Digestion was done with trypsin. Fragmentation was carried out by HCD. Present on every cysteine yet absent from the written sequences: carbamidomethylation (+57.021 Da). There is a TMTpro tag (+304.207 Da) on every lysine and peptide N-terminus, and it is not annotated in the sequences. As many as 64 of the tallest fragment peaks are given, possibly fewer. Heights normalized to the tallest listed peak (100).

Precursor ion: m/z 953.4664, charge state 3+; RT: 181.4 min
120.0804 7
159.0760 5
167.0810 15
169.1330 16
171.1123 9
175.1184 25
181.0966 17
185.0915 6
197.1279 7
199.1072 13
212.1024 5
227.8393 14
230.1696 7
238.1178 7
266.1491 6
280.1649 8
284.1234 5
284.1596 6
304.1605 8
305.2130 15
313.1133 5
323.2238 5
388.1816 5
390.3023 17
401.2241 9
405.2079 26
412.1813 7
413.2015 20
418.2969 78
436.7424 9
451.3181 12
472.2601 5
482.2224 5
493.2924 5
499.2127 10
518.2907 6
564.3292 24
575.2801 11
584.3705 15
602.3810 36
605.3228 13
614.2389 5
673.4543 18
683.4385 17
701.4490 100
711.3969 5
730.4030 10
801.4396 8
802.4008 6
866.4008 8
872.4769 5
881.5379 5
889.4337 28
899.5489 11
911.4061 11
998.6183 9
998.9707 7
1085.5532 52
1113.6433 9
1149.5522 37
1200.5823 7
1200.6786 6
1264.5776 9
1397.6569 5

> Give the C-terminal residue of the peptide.
That is arginine (R).

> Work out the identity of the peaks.
y1 +R (175.1184); y2 +E (304.1605); y3 +T (405.2079); y4 +I (518.2907); y5 +S (605.3228); y7 +NM(ox) (866.4008); y10 +PVS (1149.5522); y10++ (575.2801); y11 +D (1264.5776); b1 +L (418.2969); b3 +PS (602.3810); b4 +V (701.4490); b6 +PT (899.5489); b7 +V (998.6183); b8 +D (1113.6433); b9 +S (1200.6786); y3-NH3 (388.1816); y7-CH4SO (802.4008); y8-CH4SO (889.4337); y10-CH4SO (1085.5532); y11-CH4SO (1200.5823); b3-H2O (584.3705); b4-H2O (683.4385); b6-H2O (881.5379); a1 (390.3023); a4 (673.4543); internal PS-H2O (167.0810); internal VP-CO (169.1330); internal PT-CO (171.1123); internal PT-H2O (181.0966); internal PS (185.0915); internal VP (197.1279); internal PT (199.1072); internal PSV-H2O (266.1491); internal PSV (284.1596); internal PTVD (413.2015); intact tag (305.2130)

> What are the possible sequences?
LPSVPTVDSVS(ph)QDPVSNM(ox)SITER
Estimated confidence: 85%
Close rivals: LPSVPTVDS(ph)VSQDPVSNM(ox)SITER, probability 10%
Too few site-determining ions to place the modification firmly.

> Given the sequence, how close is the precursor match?
The calculated m/z is 953.4653, so the error is +1.1 ppm.

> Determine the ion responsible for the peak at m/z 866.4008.
At m/z 866.4008 the ion is y7, which denotes the last 7 residues (NMSITER), charge 1+.